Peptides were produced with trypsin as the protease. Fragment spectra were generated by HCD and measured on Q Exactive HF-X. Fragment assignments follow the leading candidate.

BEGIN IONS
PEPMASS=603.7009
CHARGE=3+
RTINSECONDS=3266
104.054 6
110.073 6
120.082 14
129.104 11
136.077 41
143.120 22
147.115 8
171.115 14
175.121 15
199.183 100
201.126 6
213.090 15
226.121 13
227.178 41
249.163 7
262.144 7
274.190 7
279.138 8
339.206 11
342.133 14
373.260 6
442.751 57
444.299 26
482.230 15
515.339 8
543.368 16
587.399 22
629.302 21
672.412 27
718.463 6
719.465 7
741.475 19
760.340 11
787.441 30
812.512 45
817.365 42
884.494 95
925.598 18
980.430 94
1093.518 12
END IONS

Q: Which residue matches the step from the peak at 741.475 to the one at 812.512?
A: The two peaks differ by 71.037; this matches alanine (A), residue mass 71.037.

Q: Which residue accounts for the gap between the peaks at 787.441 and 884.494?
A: Subtraction gives 97.053, which matches the residue mass of proline (P) (97.053).

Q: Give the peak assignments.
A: 175.121 -> y1 +R, 274.190 -> y2 +V, 373.260 -> y3 +V, 444.299 -> y4 +A, 543.368 -> y5 +V, 672.412 -> y6 +E, 787.441 -> y7 +D, 884.494 -> y8 +P, 442.751 -> y8(2+), 587.399 -> b5, 741.475 -> b7 +PG, 812.512 -> b8 +A, 925.598 -> b9 +L, 143.120 -> int VA-CO, 171.115 -> int VA, 213.090 -> int PD, 226.121 -> int PGA, 339.206 -> int PGAL, 342.133 -> int PDE, 120.082 -> imm F

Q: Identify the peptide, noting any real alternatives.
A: KIVFVPGALPDEVAVVR
Assignment confidence: very strong
Likely interfering peptide: LLYGMFGYDK [z=2] - 147.115 -> y1, 227.178 -> b2, 262.144 -> y2, 482.230 -> y4, 629.302 -> y5, 760.340 -> y6, 817.365 -> y7, 980.430 -> y8, 1093.518 -> y9